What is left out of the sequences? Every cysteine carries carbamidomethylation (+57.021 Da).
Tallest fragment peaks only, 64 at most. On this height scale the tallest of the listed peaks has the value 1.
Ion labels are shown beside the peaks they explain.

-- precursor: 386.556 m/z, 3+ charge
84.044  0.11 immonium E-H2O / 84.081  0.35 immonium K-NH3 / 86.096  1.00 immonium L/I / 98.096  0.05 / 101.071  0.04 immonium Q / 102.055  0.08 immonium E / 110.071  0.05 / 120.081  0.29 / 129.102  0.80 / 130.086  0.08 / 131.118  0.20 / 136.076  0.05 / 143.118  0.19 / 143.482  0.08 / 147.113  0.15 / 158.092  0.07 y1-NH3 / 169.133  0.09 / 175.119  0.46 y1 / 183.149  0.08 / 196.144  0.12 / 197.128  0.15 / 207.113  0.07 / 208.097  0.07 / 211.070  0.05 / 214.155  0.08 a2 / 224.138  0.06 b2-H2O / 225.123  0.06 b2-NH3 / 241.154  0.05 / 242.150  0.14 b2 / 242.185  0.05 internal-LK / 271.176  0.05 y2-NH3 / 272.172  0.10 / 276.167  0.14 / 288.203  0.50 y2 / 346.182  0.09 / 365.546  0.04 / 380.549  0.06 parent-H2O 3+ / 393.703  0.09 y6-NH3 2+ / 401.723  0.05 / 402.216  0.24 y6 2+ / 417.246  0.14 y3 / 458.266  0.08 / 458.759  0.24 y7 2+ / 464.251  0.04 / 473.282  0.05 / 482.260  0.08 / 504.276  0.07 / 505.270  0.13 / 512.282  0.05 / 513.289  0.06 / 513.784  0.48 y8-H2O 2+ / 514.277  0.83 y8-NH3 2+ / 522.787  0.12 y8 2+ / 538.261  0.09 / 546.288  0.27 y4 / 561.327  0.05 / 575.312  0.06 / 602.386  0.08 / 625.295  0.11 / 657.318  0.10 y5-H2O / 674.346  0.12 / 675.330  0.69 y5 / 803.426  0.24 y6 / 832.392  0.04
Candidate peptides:
1. LQLKQ[+0.9840]EEIR 99%
Formula: C50H88N14O17 | Theoretical neutral mass: 1156.6452 Da | Backbone bonds with an ion: 8 of 8 | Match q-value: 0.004 | Protein: Chromosome condensation protein dpy-27 (dpy-27, P48996) | Position in protein: 807-815 | Neutral mass: 1156.646 Da | Order not fixed by the main ion series: none

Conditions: Sample origin: Caenorhabditis elegans. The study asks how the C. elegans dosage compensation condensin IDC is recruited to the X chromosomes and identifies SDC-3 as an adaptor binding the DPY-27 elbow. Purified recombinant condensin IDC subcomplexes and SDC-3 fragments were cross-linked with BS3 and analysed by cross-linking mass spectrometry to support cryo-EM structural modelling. Sample conditions: treatment: BS3 cross-linking; dose: 0.5 mM BS3; extract: in-gel trypsin digest of cross-linked bands. The protein sample was treated with trypsin for digestion. The peptides were measured on Orbitrap Ascend.